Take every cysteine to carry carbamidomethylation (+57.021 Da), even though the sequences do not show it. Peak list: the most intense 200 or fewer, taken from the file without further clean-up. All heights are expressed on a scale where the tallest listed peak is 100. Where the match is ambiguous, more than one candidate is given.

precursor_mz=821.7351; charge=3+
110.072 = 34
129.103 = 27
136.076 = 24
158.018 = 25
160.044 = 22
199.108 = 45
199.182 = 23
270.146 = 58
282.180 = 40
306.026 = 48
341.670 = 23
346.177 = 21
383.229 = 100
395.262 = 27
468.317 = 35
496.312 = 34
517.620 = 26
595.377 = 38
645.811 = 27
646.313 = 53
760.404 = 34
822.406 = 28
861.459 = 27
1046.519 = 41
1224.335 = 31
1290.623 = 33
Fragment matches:
m/z 760.40: y6
m/z 861.46: y7 +T
m/z 1046.52: y9 +GQ
m/z 1290.62: y11 +PM[Oxidation]
m/z 645.81: y11^2
m/z 199.11: b2 +TP
m/z 270.15: b3 +A
m/z 383.23: b4 +L
m/z 496.31: b5 +I
m/z 595.38: b6 +V
m/z 129.10: y1-H2O
m/z 468.32: a5
m/z 282.18: internal PAL
m/z 395.26: internal PALI
m/z 110.07: Imm-H
m/z 136.08: Imm-Y
Interpretation: TPALIVYGDQDPM[Oxidation]GQTSFEHLK [90%]
Modifications: oxidation on M13; Precursor error: +1.9 ppm; Neutral mass: 2462.183 Da; Order not shown by the fragments: T1-P2, Y7-D11, P12-M13, G14-Q15, S17-K22

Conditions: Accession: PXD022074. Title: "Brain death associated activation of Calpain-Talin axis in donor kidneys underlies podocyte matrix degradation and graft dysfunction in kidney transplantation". The sample was taken from Homo sapiens. Conditions of this sample: run type: fraction series; material: kidney cortex biopsy, pooled; fraction: gel slice 19. Digestion: trypsin. MS instrument: Q Exactive HF.